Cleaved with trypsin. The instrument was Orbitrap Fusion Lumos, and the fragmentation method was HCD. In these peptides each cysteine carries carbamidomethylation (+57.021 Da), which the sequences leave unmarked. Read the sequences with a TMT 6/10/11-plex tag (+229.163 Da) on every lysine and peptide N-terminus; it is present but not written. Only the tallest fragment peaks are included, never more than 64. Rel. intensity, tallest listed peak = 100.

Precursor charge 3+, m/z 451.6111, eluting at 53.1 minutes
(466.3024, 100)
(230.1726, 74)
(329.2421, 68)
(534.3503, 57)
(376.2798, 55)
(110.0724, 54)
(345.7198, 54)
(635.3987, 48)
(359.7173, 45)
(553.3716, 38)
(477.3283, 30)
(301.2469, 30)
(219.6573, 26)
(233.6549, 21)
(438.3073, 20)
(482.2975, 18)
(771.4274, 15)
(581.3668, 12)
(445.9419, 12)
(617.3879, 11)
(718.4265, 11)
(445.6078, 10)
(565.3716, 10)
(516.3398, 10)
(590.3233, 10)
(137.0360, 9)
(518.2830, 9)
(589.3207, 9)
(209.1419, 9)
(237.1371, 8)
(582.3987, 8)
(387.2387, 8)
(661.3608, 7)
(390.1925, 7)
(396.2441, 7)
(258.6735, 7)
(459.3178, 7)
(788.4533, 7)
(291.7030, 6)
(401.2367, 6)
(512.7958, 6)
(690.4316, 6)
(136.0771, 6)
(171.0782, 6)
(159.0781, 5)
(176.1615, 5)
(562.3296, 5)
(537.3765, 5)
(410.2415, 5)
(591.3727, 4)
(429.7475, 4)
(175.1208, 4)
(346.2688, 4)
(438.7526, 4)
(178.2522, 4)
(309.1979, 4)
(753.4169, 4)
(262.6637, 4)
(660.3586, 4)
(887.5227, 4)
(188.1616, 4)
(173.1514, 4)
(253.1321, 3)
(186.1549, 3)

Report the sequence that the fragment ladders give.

The neutral mass of the precursor (m/z 451.6111, 3+) is 1351.811 Da.

Here is the y series, read from the C-terminus and starting from water plus a proton (19.018):
y1 376.2798: +357.2620 = K(+229.16)
y2 477.3283: +101.0485 = T
y3 534.3503: +57.0220 = G
y4 635.3987: +101.0484 = T
y5 788.4533: +153.0546 = H(+15.99)
y6 887.5227: +99.0694 = V
Step from the last y ion to MH+: 465.30 = a gap that could be H + V, after taking off the terminal +229.16

b series, read from the N-terminus, beginning at a proton (1.007):
b1 329.2421: +328.2348 = V with the terminal +229.16
b2 466.3024: +137.0603 = H
b3 565.3716: +99.0692 = V
b4 718.4265: +153.0549 = H(+15.99)

The peptide comes out as VHVH(+15.99)TGTK, calculated mass 1351.798 Da.

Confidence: fairly confident, 90%
Peak assignments:
* 466.30 = b2
* 230.17 = cleaved tag
* 329.24 = b1
* 534.35 = y3
* 376.28 = y1
* 110.07 = imm. H
* 635.40 = y4
* 359.72 = b4++
* 477.33 = y2
* 301.25 = a1
* 233.65 = b2++
* 438.31 = a2
* 771.43 = y5-NH3
* 445.94 = p-H2O+++ 13C
* 617.39 = y4-H2O
* 718.43 = b4
* 445.61 = p-H2O+++
* 565.37 = b3
* 516.34 = y3-H2O
* 209.14 = int. HV-CO
* 237.14 = int. HV
* 390.19 = int. HVH(+15.99)
* 258.67 = y3-H2O++
* 459.32 = y2-H2O
* 788.45 = y5
* 401.24 = b5-H2O++
* 512.80 = y7++
* 690.43 = a4
* 159.08 = int. TG
* 537.38 = a3
* 410.24 = b5++
* 429.75 = b6-H2O++
* 438.75 = b6++
* 309.20 = y4-H2O++
* 887.52 = y6
* 253.13 = int. VH(+15.99)